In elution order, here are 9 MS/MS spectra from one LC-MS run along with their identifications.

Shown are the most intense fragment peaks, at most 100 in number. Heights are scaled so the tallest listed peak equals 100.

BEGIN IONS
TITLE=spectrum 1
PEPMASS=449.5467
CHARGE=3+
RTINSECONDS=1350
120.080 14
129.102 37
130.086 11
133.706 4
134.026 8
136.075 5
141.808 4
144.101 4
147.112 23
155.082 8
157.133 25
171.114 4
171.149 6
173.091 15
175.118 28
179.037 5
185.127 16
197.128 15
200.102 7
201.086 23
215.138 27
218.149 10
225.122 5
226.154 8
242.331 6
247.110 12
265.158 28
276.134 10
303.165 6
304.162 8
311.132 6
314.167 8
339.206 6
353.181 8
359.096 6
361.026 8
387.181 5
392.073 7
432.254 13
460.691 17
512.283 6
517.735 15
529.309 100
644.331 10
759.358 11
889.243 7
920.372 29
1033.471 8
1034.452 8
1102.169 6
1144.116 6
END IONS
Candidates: {"IAELC[+58.0055]DDPKER": "90%"}
Species: Mus musculus
Assignments: 157.133 is a2; 173.091 is AE-CO internal; 175.118 is y1; 185.127 is b2; 201.086 is AE internal; 226.154 is PK internal; 265.158 is y4^2; 304.162 is y2; 314.167 is b3; 392.073 is C[+58.0055]DD internal; 432.254 is y3; 460.691 is y7^2; 512.283 is y4-NH3; 529.309 is y4; 644.331 is y5; 759.358 is y6; 920.372 is y7

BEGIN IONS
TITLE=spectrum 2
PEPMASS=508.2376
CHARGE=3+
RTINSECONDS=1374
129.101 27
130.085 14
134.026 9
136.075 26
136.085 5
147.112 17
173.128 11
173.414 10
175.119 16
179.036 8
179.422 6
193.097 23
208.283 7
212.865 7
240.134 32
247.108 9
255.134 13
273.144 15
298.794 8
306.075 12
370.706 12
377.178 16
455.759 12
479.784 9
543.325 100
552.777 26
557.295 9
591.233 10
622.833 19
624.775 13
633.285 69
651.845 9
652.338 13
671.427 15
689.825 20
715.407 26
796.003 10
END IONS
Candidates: {"GSLC[+58.0055]SGC[+58.0055]QKPITGR": "90%"}
Species: Mus musculus
Assignments: 175.119 is y1; 240.134 is b3-H2O; 306.075 is C[+58.0055]SG internal; 543.325 is y5; 552.777 is y10^2; 624.775 is y11-NH3^2; 633.285 is y11^2; 671.427 is y6; 689.825 is y12^2

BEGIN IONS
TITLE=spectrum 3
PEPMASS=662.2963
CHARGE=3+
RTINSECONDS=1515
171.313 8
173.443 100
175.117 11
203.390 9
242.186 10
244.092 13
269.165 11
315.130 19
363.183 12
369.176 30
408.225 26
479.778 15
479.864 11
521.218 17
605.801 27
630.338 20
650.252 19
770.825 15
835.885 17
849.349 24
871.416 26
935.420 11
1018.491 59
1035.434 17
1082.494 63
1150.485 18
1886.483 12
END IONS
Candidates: {"NEAIQAAHDSVAQEGQC[+58.0055]R": "90%"}
Species: Mus musculus
Assignments: 175.117 is y1; 244.092 is b2; 315.130 is b3; 521.218 is y4; 650.252 is y5; 770.825 is y14-NH3^2; 835.885 is y15^2; 849.349 is y7; 871.416 is y16^2; 1035.434 is y9; 1150.485 is y10

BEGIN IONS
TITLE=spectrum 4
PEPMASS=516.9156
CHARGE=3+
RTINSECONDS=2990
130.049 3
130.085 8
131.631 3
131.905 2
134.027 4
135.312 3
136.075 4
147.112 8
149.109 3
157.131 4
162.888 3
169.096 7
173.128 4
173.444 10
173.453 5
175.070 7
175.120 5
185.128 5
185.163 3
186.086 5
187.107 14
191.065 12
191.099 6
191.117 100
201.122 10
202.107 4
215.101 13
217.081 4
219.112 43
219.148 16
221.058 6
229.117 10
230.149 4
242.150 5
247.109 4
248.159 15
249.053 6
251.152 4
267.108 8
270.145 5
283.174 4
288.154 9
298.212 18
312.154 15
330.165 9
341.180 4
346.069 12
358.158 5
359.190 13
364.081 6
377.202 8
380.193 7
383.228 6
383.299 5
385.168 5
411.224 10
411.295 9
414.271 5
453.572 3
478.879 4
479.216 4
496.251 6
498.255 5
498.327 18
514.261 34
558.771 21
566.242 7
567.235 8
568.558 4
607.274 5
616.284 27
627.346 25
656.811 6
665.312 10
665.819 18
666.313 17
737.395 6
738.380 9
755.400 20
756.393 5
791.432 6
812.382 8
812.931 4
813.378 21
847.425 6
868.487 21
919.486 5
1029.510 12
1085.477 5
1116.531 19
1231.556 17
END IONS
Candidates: {"AFVDSC[+58.0055]LQLHETK": "90%"}
Species: Mus musculus
Assignments: 130.085 is y1-NH3; 147.112 is y1; 187.107 is VD-CO internal; 191.117 is a2; 215.101 is VD internal; 219.112 is b2; 221.058 is SC[+58.0055]-CO internal; 230.149 is y2-H2O; 242.150 is LQ internal; 248.159 is y2; 249.053 is SC[+58.0055] internal; 251.152 is LH internal; 267.108 is HE internal; 346.069 is DSC[+58.0055]-H2O internal; 359.190 is y3-H2O; 364.081 is DSC[+58.0055] internal; 377.202 is y3; 380.193 is LHE internal; 496.251 is y4-H2O; 514.261 is y4; 558.771 is y9^2; 607.274 is y10-H2O^2; 616.284 is y10^2; 627.346 is y5; 656.811 is y11-H2O^2; 665.819 is y11^2; 737.395 is y6-H2O; 738.380 is y6-NH3; 755.400 is y6; 868.487 is y7; 1029.510 is y8; 1116.531 is y9; 1231.556 is y10

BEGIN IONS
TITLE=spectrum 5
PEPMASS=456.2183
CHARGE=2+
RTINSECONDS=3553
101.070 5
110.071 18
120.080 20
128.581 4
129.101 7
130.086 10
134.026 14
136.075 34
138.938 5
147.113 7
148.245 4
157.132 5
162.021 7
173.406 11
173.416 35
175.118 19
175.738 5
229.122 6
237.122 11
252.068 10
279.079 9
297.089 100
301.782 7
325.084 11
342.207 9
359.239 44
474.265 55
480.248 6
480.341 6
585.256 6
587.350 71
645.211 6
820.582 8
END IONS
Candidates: {"C[+58.0055]YLDLAR": "90%"}
Species: Mus musculus
Assignments: 134.026 is a1; 136.075 is imm(Y); 175.118 is y1; 229.122 is y4-NH3^2; 297.089 is a2; 325.084 is b2; 359.239 is y3; 474.265 is y4; 587.350 is y5

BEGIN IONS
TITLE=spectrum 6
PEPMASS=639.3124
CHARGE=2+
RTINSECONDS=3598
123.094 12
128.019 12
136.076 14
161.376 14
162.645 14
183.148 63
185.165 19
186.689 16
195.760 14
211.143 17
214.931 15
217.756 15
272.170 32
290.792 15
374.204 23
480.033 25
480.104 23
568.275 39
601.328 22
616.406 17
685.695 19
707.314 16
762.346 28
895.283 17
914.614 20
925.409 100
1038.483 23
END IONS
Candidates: {"AAPLYC[+58.0055]LSEPR": "90%"}
Species: Mus musculus
Assignments: 136.076 is imm(Y); 183.148 is PL-CO internal; 211.143 is PL internal; 272.170 is y2; 374.204 is PLY internal; 568.275 is y9^2; 601.328 is y5; 762.346 is y6; 925.409 is y7; 1038.483 is y8

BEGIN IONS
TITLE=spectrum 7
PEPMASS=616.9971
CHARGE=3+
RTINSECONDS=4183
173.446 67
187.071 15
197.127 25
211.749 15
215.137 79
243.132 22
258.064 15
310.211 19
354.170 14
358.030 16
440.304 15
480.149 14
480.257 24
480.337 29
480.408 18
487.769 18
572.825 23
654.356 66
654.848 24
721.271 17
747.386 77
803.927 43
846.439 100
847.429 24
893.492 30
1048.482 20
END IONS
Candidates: {"ELLGEYGLKPQC[+58.0055]TVIK": "90%"}
Species: Mus musculus
Assignments: 187.071 is GE internal; 215.137 is a2; 243.132 is b2; 487.769 is y8^2; 572.825 is y10^2; 654.356 is y11^2; 747.386 is y13^2; 803.927 is y14^2; 846.439 is y7

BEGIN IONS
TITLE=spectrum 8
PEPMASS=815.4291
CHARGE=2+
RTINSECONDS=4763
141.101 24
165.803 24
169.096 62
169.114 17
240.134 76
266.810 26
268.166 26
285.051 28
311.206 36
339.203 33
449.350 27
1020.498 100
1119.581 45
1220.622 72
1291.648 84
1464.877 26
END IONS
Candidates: {"APAVATVGSIC[+58.0055]DLNLK": "90%"}
Species: Mus musculus
Assignments: 141.101 is a2; 169.096 is b2; 240.134 is b3; 268.166 is PAV internal; 311.206 is a4; 339.203 is b4; 1020.498 is y9; 1119.581 is y10; 1220.622 is y11; 1291.648 is y12

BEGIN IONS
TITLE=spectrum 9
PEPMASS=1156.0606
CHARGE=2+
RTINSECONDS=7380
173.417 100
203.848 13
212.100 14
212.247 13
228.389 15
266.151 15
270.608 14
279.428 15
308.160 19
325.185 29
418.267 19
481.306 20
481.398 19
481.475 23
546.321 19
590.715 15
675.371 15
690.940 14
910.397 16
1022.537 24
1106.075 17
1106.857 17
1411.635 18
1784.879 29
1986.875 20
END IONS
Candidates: {"NPLSDPLYDC[+58.0055]IFTVEGAGLTK": "90%"}
Species: Mus musculus
Assignments: 212.100 is b2; 308.160 is b3-NH3; 325.185 is b3; 418.267 is y4; 546.321 is y6; 675.371 is y7; 1022.537 is y10; 1784.879 is y16

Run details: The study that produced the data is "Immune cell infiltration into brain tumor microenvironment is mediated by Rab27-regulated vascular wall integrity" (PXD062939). The material is from Mus musculus. Protease used: trypsin. The measurements were made on Orbitrap Fusion.